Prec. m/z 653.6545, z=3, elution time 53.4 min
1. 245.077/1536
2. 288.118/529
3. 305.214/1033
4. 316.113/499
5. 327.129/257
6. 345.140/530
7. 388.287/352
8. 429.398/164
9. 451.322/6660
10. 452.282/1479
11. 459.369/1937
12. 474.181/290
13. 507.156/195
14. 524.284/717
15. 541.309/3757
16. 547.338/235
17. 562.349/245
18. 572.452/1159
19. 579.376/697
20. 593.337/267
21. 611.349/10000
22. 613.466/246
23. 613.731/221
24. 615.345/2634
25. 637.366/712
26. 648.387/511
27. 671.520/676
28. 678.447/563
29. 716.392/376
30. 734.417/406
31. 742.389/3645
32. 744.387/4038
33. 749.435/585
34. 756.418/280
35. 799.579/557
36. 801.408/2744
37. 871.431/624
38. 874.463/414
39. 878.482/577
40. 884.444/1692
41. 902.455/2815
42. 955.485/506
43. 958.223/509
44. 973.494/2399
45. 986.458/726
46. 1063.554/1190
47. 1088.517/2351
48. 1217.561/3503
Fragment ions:
245.077  int(DE)
288.118  int(EGT)
305.214  cleaved tag
316.113  int(ADE)
345.140  int(GTAD)
451.322  y1
452.282  b1
593.337  y2-H2O
611.349  y2
615.345  b2
716.392  a3
742.389  y3
744.387  b3
801.408  b4
871.431  y4
874.463  a5
884.444  b5-H2O
902.455  b5
955.485  b6-H2O
973.494  b6
986.458  y5
1088.517  b7
1217.561  b8
Best candidate: (+304.21)-FYEGTADEMC(+57.02)K(+304.21)
Certainty: near certain, 99%
Mass error: +0.3 ppm
Matched intensity: 75%
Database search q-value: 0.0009
Source protein: Hydroxyacylglutathione hydrolase, mitochondrial (HAGH, Q16775)
Location: 192-202
Taxon: Homo sapiens
Neutral mass: 1957.942 Da

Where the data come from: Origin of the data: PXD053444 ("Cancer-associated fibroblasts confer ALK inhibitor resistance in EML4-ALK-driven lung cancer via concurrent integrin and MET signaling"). Sample source (organism): Homo sapiens. Protease used: trypsin. The data come from Q Exactive.